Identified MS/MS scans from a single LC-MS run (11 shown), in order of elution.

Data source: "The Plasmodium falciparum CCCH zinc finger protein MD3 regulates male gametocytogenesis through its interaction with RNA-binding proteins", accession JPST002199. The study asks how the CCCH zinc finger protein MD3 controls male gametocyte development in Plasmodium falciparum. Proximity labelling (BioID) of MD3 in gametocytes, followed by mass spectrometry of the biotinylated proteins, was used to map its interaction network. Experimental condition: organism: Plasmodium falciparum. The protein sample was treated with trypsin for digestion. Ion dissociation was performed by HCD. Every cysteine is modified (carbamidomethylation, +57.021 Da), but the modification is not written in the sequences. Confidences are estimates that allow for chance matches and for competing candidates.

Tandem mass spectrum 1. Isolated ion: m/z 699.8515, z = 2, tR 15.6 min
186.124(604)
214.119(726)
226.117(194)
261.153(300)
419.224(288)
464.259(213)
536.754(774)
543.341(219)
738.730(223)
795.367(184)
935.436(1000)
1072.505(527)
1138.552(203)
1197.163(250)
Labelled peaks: 261.15 (y2 +NK), 419.22 (y4 +SA), 935.44 (y10), 1072.51 (y11 +H), 536.75 (y11²⁺), 214.12 (b2 +NV), 464.26 (b4 +IH), 1138.55 (b12), 186.12 (a2)
Likeliest peptide: NVIHGSDSVASANK
Conf.: highly likely
Other possibilities: n/a
Bond coverage: 5 of 13
Measured neutral mass: 1397.688 Da

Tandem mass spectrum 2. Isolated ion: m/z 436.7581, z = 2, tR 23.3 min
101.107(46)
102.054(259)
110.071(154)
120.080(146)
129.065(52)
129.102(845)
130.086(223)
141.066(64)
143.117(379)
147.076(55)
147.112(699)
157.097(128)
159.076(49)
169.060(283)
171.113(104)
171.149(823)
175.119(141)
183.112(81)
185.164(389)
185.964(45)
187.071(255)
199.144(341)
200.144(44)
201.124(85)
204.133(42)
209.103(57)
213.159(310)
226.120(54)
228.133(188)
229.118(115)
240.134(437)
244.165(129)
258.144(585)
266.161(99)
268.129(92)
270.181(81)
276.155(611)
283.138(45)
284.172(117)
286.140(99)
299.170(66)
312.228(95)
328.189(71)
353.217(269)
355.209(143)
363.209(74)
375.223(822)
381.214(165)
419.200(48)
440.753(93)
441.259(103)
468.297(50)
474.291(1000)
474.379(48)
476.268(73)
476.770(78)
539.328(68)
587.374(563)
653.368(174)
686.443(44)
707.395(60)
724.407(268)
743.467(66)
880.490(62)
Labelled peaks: 147.11 (y1 +K), 276.16 (y2 +E), 375.22 (y3 +V), 474.29 (y4 +V), 587.37 (y5 +I), 686.44 (y6 +V), 743.47 (y7 +G), 187.07 (b2 +EG), 286.14 (b3 +V), 129.10 (y1-H2O), 130.09 (y1-NH3), 169.06 (b2-H2O), 268.13 (b3-H2O), 381.21 (b4-H2O), 102.05 (a1), 159.08 (a2), 258.14 (a3), 157.10 (internal GV), 171.15 (internal VV-CO), 185.16 (internal VI-CO), 199.14 (internal VV), 201.12 (internal VE-CO), 213.16 (internal VI), 229.12 (internal VE), 270.18 (internal GVI), 312.23 (internal VIV), 101.11 (imm. K)
Likeliest peptide: EGVIVVEK
Conf.: almost certain
Other possibilities: n/a
Bond coverage: 7 of 7
Measured neutral mass: 871.502 Da

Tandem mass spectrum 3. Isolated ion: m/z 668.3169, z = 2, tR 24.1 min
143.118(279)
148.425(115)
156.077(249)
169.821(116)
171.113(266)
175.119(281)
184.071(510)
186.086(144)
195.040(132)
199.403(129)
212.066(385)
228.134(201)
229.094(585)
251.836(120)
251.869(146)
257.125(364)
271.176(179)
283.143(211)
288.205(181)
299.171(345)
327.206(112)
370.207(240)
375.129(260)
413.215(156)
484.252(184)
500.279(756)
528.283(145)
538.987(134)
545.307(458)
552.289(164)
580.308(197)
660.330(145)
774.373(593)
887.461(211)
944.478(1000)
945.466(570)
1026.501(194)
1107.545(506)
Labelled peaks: 175.12 (y1 +R), 288.21 (y2 +L), 545.31 (y4 +QE), 660.33 (y5 +D), 774.37 (y6 +N), 887.46 (y7 +L), 944.48 (y8 +G), 1107.55 (y9 +Y), 229.09 (b2 +NN), 271.18 (y2-NH3), 528.28 (y4-NH3), 212.07 (b2-NH3), 375.13 (b3-NH3), 143.12 (internal GL-CO), 171.11 (internal GL), 228.13 (internal LN)
Likeliest peptide: NNYGLNDQELR
Conf.: almost certain
Other possibilities: n/a
Bond coverage: 8 of 10
Measured neutral mass: 1334.619 Da

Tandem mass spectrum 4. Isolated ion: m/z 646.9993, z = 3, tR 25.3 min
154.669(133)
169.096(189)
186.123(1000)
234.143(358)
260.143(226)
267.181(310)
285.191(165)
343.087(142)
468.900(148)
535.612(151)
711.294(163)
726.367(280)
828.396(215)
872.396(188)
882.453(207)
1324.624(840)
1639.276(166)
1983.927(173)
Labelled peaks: 234.14 (y2 +SK), 726.37 (y6), 882.45 (y8 +GV), 1324.62 (y12), 186.12 (b2 +GK), 285.19 (b3 +V), 169.10 (b2-NH3), 267.18 (b3-H2O), 260.14 (internal MK)
Likeliest peptide: GKVAMKPSEEGVSEYLSK
Conf.: highly likely
Other possibilities: n/a
Bond coverage: 6 of 17
Measured neutral mass: 1937.976 Da

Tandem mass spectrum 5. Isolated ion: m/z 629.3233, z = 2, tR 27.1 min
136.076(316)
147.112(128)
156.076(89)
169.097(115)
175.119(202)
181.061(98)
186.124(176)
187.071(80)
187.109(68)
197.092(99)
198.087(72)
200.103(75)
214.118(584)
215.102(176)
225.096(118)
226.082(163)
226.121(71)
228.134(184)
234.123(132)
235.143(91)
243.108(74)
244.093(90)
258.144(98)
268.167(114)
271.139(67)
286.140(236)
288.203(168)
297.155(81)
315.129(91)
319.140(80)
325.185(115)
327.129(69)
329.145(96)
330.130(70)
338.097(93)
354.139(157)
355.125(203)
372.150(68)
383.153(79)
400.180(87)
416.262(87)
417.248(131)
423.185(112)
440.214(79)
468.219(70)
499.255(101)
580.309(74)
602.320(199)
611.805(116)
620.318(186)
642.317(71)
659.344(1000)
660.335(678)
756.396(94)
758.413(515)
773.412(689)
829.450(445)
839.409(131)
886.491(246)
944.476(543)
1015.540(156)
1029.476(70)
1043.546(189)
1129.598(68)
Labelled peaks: 175.12 (y1 +R), 288.20 (y2 +L), 417.25 (y3 +E), 660.34 (y5 +NE), 773.41 (y6 +L), 886.49 (y7 +I), 1015.54 (y8 +E), 1129.60 (y9 +N), 243.11 (b2 +QN), 372.15 (b3 +E), 642.32 (y5-H2O), 756.40 (y6-NH3), 225.10 (b2-H2O), 226.08 (b2-NH3), 354.14 (b3-H2O), 355.13 (b3-NH3), 580.31 (b5-H2O), 620.32 (precursor-H2O²⁺)
Likeliest peptide: QNEILNEELR
Conf.: almost certain
Other possibilities: n/a
Bond coverage: 8 of 9
Measured neutral mass: 1256.632 Da
Probable second peptide in the scan: VNVDAVGGEALGR/2 at m/z 628.83, with 214.12 (b2), 416.26 (y4), 659.34 (y7), 758.41 (y8), 829.45 (y9), 944.48 (y10), 1043.55 (y11)

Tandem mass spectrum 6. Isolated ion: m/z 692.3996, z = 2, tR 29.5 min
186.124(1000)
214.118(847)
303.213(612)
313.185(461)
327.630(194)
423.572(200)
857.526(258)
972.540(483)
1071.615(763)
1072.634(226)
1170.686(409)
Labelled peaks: 303.21 (y2 +KR), 857.53 (y7), 972.54 (y8 +D), 1071.62 (y9 +V), 1170.69 (y10 +V), 214.12 (b2 +NV), 313.19 (b3 +V), 186.12 (a2)
Likeliest peptide: NVVVDNLIVDKR
Conf.: highly likely
Other possibilities: n/a
Bond coverage: 5 of 11
Measured neutral mass: 1382.785 Da

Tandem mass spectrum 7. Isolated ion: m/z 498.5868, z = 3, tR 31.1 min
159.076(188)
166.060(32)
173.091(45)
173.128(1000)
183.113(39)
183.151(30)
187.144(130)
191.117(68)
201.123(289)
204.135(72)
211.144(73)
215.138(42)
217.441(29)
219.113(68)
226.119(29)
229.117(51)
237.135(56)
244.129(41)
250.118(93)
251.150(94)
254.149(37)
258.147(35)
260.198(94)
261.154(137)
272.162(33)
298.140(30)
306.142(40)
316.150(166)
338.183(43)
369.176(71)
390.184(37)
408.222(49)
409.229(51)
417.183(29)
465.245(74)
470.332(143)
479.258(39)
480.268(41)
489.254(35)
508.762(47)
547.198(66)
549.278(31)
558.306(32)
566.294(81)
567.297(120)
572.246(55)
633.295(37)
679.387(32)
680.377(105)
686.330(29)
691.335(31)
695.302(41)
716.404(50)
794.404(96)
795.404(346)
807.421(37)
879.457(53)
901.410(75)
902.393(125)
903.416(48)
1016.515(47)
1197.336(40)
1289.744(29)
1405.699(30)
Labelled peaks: 260.20 (y2 +IK), 187.14 (y3²⁺ +I), 470.33 (y4 +P), 716.40 (y6 +MD), 879.46 (y7 +Y), 1016.52 (y8 +H), 508.76 (y8²⁺), 558.31 (y9²⁺ +V), 250.12 (a2)
Likeliest peptide: NYTVHYMDPIIK
Conf.: highly likely
Other possibilities: n/a
Bond coverage: 7 of 11
Measured neutral mass: 1492.739 Da

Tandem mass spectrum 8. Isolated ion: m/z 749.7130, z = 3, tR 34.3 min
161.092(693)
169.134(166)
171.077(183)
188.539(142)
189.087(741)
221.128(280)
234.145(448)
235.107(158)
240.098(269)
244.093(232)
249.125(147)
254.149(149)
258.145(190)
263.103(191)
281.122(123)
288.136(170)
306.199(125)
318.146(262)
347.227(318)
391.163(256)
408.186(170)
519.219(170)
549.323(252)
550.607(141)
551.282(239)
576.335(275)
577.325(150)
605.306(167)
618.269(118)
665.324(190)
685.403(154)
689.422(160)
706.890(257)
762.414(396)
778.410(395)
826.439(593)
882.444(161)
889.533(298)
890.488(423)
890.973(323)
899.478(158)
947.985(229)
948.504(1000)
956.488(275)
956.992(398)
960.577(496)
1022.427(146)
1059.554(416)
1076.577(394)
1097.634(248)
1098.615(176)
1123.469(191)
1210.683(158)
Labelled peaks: 234.15 (y2 +SK), 347.23 (y3 +L), 576.34 (y5 +TQ), 689.42 (y6 +L), 889.53 (y8 +SL), 960.58 (y9 +A), 1097.63 (y10 +H), 549.32 (y10²⁺), 706.89 (y13²⁺ +SDL), 956.49 (y17²⁺), 189.09 (b2 +ST), 762.41 (y14-NH3²⁺), 826.44 (y15-NH3²⁺), 947.99 (y17-NH3²⁺), 171.08 (b2-H2O), 318.15 (b3-H2O), 161.09 (a2), 221.13 (internal TF-CO), 235.11 (internal FD-CO), 244.09 (internal DQ), 249.13 (internal TF), 263.10 (internal FD), 391.16 (internal FDQ), 519.22 (internal FDQQ), 956.99 (y17²⁺ 13C)
Likeliest peptide: STFDQQQSDLHASLLTQLSK
Conf.: almost certain
Other possibilities: n/a
Bond coverage: 10 of 19
Measured neutral mass: 2246.117 Da

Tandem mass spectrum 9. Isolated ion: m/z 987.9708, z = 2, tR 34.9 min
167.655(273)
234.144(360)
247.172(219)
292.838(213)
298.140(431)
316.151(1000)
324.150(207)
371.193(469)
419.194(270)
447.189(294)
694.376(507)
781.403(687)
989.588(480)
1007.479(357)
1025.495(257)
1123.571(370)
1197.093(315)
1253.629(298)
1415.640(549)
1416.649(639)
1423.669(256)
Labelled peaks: 234.14 (y2 +SK), 694.38 (y6), 781.40 (y7 +S), 1123.57 (y10 +VQD), 316.15 (b3 +LSD), 447.19 (b4 +M), 1007.48 (y9-NH3), 298.14 (b3-H2O), 419.19 (a4)
Likeliest peptide: LSDMIYEVQDSPSLYSK
Conf.: highly likely
Other possibilities: n/a
Bond coverage: 6 of 16
Measured neutral mass: 1973.927 Da

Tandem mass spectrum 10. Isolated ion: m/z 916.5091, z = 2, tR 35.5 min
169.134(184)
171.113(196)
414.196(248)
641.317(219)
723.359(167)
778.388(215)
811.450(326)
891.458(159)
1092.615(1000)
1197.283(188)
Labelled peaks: 811.45 (y7), 1092.62 (y10 +PIA), 414.20 (b4), 641.32 (b6 +IN), 723.36 (b7-NH3), 171.11 (a2)
Likeliest peptide: TPTNINVPIAPHVSLMK
Conf.: highly likely
Other possibilities: n/a
Bond coverage: 4 of 16
Measured neutral mass: 1831.004 Da

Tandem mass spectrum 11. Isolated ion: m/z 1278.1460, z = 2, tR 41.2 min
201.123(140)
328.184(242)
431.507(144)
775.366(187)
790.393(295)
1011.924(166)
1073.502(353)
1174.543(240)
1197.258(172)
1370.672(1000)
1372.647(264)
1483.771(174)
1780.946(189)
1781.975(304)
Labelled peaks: 790.39 (y7), 1073.50 (y10 +PGE), 1174.54 (y11 +T), 1370.67 (y13 +PV), 1483.77 (y14 +L), 1780.95 (y17 +PLS), 328.18 (b3 +DIV), 775.37 (b7), 201.12 (a2)
Likeliest peptide: DIVMTQSPLSLPVTPGEPASISCR
Conf.: highly likely
Other possibilities: n/a
Bond coverage: 7 of 23
Measured neutral mass: 2554.277 Da